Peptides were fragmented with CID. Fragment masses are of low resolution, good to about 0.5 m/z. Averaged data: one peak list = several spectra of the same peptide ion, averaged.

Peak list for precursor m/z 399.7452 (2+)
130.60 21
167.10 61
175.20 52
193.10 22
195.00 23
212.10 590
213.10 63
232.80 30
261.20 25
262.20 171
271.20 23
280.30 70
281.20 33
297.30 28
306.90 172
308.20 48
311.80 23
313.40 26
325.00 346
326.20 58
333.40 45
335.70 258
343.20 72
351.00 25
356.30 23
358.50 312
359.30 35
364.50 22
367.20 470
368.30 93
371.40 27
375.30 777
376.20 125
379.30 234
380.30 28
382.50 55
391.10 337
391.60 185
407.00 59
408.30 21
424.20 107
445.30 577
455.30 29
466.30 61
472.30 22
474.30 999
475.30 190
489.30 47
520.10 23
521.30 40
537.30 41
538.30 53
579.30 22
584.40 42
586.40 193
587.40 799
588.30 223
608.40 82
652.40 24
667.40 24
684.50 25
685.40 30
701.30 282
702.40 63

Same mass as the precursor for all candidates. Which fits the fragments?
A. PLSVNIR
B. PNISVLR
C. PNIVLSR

Candidate C.

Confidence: high
Identified fragments: 175.20 (y1) | 262.20 (y2) | 375.30 (y3) | 474.30 (y4) | 587.40 (y5) | 701.30 (y6) | 212.10 (b2) | 325.00 (b3) | 424.20 (b4) | 537.30 (b5) | 195.00 (b2-NH3) | 308.20 (b3-NH3) | 297.30 (a3) | 391.10 (p-H2O++) | 391.60 (p-NH3++) | 376.20 (y3 13C) | 475.30 (y4 13C) | 588.30 (y5 13C) | 702.40 (y6 13C)